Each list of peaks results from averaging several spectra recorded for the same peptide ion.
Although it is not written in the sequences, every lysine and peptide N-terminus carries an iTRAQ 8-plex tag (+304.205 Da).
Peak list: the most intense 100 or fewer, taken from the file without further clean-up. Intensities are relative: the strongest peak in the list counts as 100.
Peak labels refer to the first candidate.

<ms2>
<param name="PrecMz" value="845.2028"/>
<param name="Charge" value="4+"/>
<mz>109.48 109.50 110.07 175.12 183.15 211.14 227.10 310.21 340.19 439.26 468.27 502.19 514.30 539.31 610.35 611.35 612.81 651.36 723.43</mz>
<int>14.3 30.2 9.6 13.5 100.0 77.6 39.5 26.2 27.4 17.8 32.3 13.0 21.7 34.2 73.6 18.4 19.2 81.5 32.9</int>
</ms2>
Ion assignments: y1 +R 175.12, y4 +PIE 514.30, y5 +H 651.36, b1 +Y 468.27, b2 +A 539.31, b3 +A 610.35, b4 +I 723.43, PI-CO internal 183.15, PI internal 211.14, EP internal 227.10, LVP internal 310.21, PEI internal 340.19, PIVE internal 439.26, imm H 110.07, b3 M+1 611.35
Top hit: YAAISQDNGLVPIVEPEILLDGDHPIER
Probability correct: 90%
Runners-up: n/a
PTMs: only the fixed ones | Chemical formula: C144[13C]7H241N38[15N]O48 | Theoretical neutral mass: 3376.7821 Da | Bond coverage: 7 of 27 | Protein's organism: Arabidopsis thaliana | Order taken from the database: S5-D23, P25-E27

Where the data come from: Biological source: Arabidopsis thaliana. Fragmentation by HCD.